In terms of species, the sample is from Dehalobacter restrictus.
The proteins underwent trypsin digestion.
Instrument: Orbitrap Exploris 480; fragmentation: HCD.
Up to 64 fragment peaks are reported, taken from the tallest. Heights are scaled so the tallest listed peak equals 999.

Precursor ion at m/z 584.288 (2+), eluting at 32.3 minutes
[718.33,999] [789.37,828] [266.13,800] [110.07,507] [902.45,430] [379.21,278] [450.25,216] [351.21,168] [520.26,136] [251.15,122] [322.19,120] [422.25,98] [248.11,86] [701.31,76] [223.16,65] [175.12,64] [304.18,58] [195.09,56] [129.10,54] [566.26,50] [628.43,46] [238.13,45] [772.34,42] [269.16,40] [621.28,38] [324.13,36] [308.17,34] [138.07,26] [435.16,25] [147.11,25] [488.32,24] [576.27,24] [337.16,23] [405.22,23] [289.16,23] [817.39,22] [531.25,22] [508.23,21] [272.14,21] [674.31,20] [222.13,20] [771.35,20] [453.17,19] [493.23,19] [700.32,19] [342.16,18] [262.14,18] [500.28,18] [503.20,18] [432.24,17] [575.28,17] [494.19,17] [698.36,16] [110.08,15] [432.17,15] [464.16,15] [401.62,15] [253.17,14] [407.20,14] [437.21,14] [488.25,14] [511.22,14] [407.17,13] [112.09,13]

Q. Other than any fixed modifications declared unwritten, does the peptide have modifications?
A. Modified: yes (carbamidomethylation on C9).

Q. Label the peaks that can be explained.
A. [(175.12, "y1"), (289.16, "y2"), (621.28, "y5"), (718.33, "y6"), (789.37, "y7"), (902.45, "y8"), (520.26, "y9 2+"), (266.13, "b3"), (379.21, "b4"), (450.25, "b5"), (272.14, "y2-NH3"), (432.17, "y3-NH3"), (503.20, "y4-NH3"), (700.32, "y6-H2O"), (701.31, "y6-NH3"), (772.34, "y7-NH3"), (248.11, "b3-H2O"), (432.24, "b5-H2O"), (238.13, "a3"), (351.21, "a4"), (422.25, "a5"), (575.28, "p-H2O 2+"), (195.09, "GH internal"), (223.16, "HL-CO internal"), (251.15, "HL internal"), (308.17, "GHL internal"), (322.19, "HLA internal"), (110.07, "Imm-H"), (112.09, "Imm-R-NH3")]

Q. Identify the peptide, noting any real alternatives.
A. AGHLAPTAC[Carbamidomethyl]NR (secure, 99%)

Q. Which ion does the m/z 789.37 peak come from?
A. The annotation at m/z 789.37 is y7, which stands for the last 7 residues (APTACNR), charge 1+.

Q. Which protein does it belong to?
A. Nitroreductase (GQ588_03625, A0A857DGG2), residues 36 to 46.

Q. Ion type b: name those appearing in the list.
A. b3, b4 and b5.